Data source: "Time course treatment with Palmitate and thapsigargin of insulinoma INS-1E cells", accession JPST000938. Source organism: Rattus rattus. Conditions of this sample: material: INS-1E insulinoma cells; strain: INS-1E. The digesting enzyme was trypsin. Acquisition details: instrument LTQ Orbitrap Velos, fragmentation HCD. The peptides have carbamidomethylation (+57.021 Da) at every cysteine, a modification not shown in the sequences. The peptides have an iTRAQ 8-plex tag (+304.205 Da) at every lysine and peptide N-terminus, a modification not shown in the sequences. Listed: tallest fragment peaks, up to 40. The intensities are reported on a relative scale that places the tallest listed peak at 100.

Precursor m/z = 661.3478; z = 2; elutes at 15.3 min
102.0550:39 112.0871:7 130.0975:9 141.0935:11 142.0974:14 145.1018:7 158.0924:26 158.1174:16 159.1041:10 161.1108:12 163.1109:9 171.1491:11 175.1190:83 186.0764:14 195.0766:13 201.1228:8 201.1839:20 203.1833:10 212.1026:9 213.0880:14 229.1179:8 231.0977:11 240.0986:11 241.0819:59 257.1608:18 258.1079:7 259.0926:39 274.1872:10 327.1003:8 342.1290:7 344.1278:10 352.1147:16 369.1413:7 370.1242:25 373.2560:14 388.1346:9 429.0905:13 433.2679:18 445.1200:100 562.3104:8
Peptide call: QEEEEVVR
Confidence: 0.99
Other possibilities: none in contention
PTMs: only the fixed ones
Calculated mass: 1320.6828 Da
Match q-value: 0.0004
Precursor neutral mass: 1320.681 Da
Residues the ladder does not order: none
Annotation:
m/z 102.0550: immonium E
m/z 112.0871: immonium R-NH3
m/z 158.0924: y1-NH3
m/z 175.1190: y1
m/z 257.1608: y2-NH3
m/z 274.1872: y2
m/z 370.1242: internal EEE-H2O
m/z 373.2560: y3
m/z 388.1346: internal EEE
m/z 433.2679: b1
m/z 562.3104: b2